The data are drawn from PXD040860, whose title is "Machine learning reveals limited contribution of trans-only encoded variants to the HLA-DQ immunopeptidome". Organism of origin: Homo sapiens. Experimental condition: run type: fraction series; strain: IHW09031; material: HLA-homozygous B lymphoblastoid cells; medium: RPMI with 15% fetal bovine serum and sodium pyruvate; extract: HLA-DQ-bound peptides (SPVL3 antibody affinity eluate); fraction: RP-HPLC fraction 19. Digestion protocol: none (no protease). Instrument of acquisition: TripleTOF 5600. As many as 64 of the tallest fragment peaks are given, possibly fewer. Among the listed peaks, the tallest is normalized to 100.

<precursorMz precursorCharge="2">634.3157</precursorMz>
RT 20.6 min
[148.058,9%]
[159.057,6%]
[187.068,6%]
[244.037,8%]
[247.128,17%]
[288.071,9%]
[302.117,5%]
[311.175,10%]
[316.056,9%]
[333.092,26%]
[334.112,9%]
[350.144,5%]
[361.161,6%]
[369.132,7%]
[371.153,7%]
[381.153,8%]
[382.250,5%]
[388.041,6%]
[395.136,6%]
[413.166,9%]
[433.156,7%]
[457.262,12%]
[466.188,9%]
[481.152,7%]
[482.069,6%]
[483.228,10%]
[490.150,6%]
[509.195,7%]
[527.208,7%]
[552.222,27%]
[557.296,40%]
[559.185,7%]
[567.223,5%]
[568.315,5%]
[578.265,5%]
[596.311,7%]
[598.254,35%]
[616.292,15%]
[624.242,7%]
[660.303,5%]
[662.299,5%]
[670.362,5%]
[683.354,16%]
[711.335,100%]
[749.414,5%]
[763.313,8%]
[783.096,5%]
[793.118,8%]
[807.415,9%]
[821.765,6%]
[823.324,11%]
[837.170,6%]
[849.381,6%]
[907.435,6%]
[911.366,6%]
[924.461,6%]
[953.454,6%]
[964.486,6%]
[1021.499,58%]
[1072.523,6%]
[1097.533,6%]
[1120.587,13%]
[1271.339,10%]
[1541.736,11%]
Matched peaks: 148.058 y1 +E; 247.128 y2 +V; 361.161 y4 +GG; 557.296 y6 +PV; 670.362 y7 +L; 527.208 b5; 598.254 b6 +A; 711.335 b7 +L; 907.435 b9 +PV; 964.486 b10 +G; 1021.499 b11 +G; 1120.587 b12 +V; 381.153 b4-H2O; 509.195 b5-H2O; 187.068 internal GE; 311.175 internal PVGG; 596.311 internal PGEQAL
Call: DPGEQALPVGGVE
Posterior probability: 99%
Elemental formula: C54H86N14O21
Theoretical neutral mass: 1266.6092 Da
Error: +6.0 ppm
Intensity explained: 47%
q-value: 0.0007
Species: Homo sapiens
Observed mass: 1266.617 Da
Order not shown by the fragments: D1-Q5, P8-V9